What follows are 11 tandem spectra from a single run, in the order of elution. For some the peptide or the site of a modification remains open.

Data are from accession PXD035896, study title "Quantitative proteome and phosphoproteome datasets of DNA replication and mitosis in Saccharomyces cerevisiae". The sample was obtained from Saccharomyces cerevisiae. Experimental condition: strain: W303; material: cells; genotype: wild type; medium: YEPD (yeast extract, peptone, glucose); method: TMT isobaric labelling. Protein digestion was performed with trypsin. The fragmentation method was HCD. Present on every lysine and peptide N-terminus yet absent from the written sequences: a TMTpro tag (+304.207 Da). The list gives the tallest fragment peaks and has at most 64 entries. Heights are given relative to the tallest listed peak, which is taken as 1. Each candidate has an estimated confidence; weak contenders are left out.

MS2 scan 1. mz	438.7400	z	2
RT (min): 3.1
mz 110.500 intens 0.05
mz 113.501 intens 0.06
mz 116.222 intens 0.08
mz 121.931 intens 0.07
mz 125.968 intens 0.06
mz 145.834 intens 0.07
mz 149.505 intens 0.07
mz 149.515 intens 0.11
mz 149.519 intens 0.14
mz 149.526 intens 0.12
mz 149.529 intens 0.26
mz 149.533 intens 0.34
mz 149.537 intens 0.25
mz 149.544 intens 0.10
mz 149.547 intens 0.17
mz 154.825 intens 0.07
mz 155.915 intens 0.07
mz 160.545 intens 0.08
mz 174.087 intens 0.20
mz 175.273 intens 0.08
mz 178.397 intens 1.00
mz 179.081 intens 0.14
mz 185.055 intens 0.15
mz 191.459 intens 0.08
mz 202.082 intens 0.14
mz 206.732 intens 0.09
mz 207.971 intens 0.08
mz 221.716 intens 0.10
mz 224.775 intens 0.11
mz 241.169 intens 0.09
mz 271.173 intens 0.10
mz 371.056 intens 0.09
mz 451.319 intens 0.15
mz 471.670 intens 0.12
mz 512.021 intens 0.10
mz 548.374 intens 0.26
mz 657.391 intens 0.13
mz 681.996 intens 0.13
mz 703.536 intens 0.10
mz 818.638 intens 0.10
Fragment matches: -
Call: no confident match

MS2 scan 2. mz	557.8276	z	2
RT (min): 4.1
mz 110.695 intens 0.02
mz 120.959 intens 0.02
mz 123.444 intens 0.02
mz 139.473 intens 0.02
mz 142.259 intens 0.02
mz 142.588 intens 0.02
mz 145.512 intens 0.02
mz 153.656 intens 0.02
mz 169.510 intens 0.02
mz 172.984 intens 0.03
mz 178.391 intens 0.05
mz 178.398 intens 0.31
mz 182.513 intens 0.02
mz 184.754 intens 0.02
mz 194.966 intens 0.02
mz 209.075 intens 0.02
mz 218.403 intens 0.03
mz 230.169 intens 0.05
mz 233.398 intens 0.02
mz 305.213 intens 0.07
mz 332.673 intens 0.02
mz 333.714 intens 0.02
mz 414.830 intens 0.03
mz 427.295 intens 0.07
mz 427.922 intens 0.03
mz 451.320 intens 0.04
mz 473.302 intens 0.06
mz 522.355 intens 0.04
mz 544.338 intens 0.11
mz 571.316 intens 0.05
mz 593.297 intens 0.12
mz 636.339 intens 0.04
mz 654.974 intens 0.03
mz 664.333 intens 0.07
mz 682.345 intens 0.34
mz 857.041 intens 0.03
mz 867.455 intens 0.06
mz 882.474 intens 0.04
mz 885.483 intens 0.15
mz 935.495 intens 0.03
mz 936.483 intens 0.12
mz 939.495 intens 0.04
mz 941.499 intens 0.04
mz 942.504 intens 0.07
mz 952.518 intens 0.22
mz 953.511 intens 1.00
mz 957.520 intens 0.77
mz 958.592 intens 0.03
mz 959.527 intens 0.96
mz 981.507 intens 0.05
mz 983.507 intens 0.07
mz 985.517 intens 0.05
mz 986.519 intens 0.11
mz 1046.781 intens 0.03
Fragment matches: -
Call: unassigned

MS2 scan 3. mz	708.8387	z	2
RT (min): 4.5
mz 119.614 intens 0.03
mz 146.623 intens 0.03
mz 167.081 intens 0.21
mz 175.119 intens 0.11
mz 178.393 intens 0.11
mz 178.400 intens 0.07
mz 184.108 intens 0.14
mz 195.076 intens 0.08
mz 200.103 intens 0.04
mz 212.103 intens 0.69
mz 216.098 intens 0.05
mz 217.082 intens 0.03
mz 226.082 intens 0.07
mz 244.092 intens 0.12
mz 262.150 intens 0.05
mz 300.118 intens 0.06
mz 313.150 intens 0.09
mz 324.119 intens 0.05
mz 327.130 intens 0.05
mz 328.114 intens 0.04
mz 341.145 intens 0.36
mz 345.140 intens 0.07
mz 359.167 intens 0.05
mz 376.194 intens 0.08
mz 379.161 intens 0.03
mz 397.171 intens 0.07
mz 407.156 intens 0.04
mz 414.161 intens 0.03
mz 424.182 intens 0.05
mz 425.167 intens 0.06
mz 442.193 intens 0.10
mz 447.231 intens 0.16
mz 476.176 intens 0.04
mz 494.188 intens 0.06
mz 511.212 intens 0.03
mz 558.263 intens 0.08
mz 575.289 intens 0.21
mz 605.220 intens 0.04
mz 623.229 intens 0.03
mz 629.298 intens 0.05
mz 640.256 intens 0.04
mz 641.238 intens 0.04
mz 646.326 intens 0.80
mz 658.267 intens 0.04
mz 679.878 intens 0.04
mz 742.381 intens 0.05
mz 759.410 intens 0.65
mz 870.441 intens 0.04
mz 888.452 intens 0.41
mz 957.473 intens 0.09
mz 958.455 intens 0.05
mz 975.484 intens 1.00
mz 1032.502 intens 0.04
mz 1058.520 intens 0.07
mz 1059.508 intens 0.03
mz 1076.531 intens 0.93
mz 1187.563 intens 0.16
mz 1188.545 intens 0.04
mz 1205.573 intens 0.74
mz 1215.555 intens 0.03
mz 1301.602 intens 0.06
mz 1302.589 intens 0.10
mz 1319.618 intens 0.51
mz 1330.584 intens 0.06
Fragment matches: -
Call: not identified

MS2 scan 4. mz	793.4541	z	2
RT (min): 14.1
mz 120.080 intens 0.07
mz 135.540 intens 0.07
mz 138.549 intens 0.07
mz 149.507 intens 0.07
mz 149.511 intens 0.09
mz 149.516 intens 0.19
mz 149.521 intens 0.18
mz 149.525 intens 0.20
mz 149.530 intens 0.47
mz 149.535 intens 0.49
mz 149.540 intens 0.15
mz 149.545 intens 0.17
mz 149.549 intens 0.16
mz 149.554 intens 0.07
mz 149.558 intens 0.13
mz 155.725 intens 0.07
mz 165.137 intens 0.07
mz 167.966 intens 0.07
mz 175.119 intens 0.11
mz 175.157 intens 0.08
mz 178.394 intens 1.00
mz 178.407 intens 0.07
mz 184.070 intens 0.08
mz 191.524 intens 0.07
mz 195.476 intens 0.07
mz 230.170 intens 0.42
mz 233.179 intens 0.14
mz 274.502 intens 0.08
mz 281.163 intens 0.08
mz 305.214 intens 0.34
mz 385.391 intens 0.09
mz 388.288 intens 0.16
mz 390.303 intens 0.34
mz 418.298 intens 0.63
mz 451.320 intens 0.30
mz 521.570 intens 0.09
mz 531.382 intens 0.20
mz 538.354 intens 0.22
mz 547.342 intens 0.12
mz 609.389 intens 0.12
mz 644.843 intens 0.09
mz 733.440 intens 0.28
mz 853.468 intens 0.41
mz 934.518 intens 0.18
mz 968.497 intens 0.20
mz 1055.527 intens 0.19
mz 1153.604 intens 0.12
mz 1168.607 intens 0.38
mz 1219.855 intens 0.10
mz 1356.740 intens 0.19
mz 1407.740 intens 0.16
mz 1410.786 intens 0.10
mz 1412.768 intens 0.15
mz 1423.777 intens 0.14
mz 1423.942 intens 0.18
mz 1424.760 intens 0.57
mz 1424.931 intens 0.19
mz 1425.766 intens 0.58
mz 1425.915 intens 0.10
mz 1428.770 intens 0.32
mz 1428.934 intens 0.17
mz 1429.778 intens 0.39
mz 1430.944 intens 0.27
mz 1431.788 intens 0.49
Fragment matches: intact tag (305.214), a(1) (390.303), b(1) (418.298), y(1) (451.320), b(2) (531.382), y(2) (538.354), b(4) (733.440), y(5) (853.468), b(6) (934.518), y(6) (968.497), y(7) (1055.527), y(8) (1168.607)
Call: ILSDSNNSK (95%)
Molecular formula: C55[13C]14H118N14[15N]4O23; Organism: Saccharomyces cerevisiae; Order not fixed by the main ion series: S5-N6

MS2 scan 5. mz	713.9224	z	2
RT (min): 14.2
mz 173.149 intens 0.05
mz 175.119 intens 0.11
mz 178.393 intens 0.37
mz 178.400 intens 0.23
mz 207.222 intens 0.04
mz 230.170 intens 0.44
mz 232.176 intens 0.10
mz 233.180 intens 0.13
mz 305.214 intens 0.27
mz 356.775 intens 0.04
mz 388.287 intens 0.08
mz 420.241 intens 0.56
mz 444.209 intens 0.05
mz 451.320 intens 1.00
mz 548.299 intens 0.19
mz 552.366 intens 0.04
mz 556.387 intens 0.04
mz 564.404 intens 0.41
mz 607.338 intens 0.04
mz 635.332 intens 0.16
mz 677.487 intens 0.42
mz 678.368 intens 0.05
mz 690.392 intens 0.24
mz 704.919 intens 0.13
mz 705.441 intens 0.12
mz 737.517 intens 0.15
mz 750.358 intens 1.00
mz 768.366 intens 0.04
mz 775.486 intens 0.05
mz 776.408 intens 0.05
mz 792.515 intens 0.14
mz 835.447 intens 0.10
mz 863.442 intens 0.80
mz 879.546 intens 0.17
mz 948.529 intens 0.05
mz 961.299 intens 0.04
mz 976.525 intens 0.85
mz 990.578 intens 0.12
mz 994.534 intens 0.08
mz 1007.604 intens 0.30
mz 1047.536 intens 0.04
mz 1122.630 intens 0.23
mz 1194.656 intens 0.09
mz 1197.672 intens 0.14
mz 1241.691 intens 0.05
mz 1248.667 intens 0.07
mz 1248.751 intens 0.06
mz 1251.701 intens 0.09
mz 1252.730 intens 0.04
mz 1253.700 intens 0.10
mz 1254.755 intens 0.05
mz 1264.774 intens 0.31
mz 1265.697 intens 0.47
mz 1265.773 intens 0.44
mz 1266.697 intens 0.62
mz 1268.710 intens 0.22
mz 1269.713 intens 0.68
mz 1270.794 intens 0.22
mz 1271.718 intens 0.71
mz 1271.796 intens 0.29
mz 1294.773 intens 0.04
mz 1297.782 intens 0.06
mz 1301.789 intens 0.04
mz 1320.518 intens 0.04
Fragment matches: intact tag (305.214), b(1) (420.241), int. QSDL (444.209), y(1) (451.320), b(2) (548.299), y(2) (564.404), a(3) (607.338), b(3) (635.332), y(3) (677.487), p-18^2 (704.919), b(4) (750.358), y(4)-17 (775.486), y(4) (792.515), a(5) (835.447), b(5) (863.442), y(5) (879.546), a(6) (948.529), b(6) (976.525), y(6)-17 (990.578), y(6) (1007.604)
Call: DQSDLIK (95%)
Molecular formula: C50[13C]14H109N11[15N]4O20; Organism: Saccharomyces cerevisiae; Order not fixed by the main ion series: none

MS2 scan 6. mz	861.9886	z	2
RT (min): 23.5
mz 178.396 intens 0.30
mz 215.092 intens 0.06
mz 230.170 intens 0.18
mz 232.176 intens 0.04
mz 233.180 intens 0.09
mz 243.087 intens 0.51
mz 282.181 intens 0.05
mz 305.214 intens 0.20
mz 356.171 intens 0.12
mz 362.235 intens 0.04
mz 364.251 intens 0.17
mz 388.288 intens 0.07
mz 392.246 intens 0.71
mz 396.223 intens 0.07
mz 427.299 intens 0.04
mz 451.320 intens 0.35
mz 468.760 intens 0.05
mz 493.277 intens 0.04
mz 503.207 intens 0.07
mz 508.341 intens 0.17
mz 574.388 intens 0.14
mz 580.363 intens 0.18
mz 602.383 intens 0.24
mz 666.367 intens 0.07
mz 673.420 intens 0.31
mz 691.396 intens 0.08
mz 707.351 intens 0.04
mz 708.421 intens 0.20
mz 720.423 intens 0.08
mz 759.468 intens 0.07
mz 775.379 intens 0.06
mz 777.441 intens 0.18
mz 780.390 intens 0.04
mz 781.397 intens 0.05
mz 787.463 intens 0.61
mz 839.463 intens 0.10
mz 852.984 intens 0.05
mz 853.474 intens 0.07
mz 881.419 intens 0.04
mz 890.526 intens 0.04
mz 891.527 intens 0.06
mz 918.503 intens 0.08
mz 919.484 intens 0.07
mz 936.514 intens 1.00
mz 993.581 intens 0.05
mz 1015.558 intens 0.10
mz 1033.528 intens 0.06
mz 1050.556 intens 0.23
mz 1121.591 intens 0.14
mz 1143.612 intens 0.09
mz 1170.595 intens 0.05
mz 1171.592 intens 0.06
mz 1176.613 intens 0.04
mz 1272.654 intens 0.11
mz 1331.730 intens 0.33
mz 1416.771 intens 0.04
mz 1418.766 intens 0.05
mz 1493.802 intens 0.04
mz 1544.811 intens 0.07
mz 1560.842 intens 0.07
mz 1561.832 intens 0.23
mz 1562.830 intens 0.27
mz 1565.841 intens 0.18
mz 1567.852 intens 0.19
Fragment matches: int. PLA (282.181), intact tag (305.214), a(1) (364.251), b(1) (392.246), int. PLAN (396.223), y(1) (451.320), y(5)^2 (468.760), int. PLANP (493.277), a(3) (574.388), y(2) (580.363), b(3) (602.383), y(9)^2 (666.367), b(4) (673.420), y(3)-17 (691.396), y(3) (708.421), a(5) (759.468), b(5) (787.463), y(4) (839.463), p-18^2 (852.984), p-17^2 (853.474), y(5)-18 (918.503), y(5)-17 (919.484), y(5) (936.514), b(7) (1015.558), y(6)-17 (1033.528), y(6) (1050.556), y(7) (1121.591), b(8) (1143.612), b(9) (1272.654), y(9) (1331.730)
Call: SPLANPMQEK (99%)
Molecular formula: C63[13C]14H129N15[15N]4O22S; Organism: Saccharomyces cerevisiae; Order not fixed by the main ion series: P2-L3

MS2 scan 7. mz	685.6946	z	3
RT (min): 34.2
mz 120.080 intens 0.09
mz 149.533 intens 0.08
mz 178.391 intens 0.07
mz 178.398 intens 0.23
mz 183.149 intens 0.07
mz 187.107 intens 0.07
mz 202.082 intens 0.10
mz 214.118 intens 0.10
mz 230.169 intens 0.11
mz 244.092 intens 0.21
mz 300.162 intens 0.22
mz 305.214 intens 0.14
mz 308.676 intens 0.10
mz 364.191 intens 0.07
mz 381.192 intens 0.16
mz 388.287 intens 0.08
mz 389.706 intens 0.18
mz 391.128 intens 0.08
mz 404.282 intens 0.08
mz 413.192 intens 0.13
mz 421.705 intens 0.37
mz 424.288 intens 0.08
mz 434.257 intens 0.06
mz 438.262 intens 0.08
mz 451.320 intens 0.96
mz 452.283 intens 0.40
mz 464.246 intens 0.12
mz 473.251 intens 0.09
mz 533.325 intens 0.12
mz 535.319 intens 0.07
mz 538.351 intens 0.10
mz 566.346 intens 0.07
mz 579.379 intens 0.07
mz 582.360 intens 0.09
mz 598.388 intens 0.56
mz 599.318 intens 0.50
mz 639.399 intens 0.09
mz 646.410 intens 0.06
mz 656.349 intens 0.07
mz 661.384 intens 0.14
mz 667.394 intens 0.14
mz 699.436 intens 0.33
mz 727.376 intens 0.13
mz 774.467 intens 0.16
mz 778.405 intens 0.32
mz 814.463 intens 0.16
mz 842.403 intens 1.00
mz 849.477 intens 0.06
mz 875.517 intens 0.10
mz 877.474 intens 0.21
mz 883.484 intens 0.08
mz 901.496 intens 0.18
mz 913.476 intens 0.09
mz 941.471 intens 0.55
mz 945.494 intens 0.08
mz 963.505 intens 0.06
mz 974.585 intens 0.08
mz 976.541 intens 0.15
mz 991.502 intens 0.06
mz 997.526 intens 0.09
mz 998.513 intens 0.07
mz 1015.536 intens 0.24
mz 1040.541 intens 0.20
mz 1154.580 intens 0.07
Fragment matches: imm(F) (120.080), int. NS (202.082), int. VN (214.118), int. QD (244.092), intact tag (305.214), int. M[Oxidation]QD (391.128), a(1) (424.288), y(1) (451.320), b(1) (452.283), b(2)-64 (535.319), y(2) (598.388), b(2) (599.318), y(3) (699.436), b(3) (727.376), b(4)-64 (778.405), y(4) (814.463), b(4) (842.403), b(5)-64 (877.474), y(5)-18 (883.484), y(5) (901.496), a(5) (913.476), b(5) (941.471), b(6)-64 (976.541), y(6)-18 (997.526), y(6)-17 (998.513), y(6) (1015.536), b(6) (1040.541), b(7) (1154.580)
Call: FM[Oxidation]QDVVNSDTFK (99%)
Molecular formula: C79[13C]14H145N17[15N]4O28S; Organism: Saccharomyces cerevisiae; Order not fixed by the main ion series: none

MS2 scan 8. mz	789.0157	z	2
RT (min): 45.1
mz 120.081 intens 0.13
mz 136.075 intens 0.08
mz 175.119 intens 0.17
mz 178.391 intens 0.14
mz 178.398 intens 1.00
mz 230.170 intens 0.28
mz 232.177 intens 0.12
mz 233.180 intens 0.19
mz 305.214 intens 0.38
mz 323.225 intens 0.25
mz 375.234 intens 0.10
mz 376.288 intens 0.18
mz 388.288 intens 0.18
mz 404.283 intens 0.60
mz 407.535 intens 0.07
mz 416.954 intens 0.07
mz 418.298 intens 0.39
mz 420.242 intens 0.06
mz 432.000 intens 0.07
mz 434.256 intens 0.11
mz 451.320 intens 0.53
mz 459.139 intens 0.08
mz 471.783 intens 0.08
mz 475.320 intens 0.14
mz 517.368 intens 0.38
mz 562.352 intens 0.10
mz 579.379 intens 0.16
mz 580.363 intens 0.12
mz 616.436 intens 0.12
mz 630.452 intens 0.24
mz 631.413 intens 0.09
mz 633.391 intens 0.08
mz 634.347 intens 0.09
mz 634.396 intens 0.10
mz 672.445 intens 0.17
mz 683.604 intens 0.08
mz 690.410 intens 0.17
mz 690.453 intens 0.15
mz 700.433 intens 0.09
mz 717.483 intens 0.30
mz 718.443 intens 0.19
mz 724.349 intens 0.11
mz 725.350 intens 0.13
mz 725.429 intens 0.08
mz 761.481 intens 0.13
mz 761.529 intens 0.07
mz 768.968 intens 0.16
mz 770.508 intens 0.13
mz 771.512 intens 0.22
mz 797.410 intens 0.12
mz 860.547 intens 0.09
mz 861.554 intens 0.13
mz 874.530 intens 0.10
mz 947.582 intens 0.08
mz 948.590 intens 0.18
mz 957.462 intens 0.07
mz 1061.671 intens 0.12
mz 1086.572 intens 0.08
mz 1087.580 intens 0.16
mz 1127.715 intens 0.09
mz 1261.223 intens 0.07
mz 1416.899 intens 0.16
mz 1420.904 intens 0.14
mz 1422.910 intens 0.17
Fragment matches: intact tag (305.214), a(1) (376.288), b(1) (404.283), y(1) (451.320), b(2) (517.368), y(2)-17 (562.352), y(2) (579.379), b(3) (630.452), b(4) (717.483), b(5)-18 (770.508), y(5) (860.547), y(6) (947.582)
Call: VLLSAPLQK (80%)

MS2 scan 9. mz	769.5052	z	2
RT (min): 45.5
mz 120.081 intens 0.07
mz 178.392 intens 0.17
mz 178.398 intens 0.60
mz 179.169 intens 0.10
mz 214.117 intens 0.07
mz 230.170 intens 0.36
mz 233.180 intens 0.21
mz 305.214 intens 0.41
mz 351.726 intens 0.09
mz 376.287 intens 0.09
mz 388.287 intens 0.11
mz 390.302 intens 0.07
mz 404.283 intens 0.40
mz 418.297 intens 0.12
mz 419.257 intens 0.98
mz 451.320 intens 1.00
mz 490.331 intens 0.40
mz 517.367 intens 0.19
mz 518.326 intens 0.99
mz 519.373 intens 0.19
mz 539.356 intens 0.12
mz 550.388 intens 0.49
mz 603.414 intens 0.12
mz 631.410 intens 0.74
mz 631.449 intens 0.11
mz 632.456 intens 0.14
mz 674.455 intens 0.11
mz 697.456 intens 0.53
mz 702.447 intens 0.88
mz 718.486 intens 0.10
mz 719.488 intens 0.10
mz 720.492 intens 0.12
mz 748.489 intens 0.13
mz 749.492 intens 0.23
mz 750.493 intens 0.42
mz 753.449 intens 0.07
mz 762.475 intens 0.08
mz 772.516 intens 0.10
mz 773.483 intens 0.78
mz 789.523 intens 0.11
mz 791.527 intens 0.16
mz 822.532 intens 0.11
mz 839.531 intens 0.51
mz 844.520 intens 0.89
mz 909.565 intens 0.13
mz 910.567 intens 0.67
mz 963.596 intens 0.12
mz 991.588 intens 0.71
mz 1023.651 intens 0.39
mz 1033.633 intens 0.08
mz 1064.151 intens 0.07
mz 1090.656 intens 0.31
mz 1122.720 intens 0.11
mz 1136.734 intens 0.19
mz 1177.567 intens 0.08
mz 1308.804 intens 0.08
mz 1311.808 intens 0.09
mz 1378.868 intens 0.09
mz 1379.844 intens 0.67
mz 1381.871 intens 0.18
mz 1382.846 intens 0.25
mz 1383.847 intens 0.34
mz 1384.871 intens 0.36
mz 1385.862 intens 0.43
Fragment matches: -
Call: no peptide assigned

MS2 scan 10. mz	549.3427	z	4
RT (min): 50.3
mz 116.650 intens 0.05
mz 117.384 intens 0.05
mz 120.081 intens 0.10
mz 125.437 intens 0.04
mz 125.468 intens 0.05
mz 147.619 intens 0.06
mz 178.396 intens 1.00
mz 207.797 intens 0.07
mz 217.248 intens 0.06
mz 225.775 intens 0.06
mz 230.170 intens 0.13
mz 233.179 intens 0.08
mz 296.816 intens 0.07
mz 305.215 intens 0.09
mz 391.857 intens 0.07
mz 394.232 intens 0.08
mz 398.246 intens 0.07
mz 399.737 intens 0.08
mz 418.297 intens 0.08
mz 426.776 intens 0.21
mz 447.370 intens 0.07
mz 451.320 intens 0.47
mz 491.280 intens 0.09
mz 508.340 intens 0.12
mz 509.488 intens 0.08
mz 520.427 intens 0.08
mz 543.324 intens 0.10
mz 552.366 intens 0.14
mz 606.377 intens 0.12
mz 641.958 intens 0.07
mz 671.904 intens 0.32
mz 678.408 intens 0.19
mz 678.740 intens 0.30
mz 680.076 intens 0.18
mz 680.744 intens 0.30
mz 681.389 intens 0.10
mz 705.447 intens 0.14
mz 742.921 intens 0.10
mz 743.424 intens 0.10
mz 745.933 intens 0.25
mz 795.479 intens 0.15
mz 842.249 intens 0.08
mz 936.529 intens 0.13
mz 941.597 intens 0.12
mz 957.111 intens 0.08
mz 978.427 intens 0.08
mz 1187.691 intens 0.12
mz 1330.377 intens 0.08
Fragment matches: -
Call: no confident match

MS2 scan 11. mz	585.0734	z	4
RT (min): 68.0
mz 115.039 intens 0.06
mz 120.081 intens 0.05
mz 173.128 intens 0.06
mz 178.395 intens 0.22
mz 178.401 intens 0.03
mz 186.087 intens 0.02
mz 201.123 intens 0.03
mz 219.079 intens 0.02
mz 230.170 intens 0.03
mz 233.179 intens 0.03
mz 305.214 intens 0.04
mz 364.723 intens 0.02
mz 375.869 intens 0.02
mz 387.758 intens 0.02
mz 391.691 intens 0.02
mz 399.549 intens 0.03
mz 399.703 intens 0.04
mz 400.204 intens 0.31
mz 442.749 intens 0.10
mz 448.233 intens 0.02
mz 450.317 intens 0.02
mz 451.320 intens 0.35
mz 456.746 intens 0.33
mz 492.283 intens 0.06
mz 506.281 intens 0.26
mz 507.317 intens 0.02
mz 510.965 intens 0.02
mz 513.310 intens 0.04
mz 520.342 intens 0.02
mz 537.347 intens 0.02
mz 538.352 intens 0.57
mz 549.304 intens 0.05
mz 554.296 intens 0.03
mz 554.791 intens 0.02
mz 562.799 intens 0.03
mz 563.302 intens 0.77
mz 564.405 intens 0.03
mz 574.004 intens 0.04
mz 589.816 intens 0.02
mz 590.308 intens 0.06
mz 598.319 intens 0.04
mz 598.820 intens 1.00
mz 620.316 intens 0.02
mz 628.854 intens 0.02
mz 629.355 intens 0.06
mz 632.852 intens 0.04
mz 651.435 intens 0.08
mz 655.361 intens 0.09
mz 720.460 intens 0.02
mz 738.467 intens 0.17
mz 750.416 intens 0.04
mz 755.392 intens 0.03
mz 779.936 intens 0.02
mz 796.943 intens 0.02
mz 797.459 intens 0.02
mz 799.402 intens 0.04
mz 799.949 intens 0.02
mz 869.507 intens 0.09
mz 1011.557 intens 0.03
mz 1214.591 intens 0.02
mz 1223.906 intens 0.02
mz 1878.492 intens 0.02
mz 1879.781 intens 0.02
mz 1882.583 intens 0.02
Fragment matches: -
Call: no peptide assigned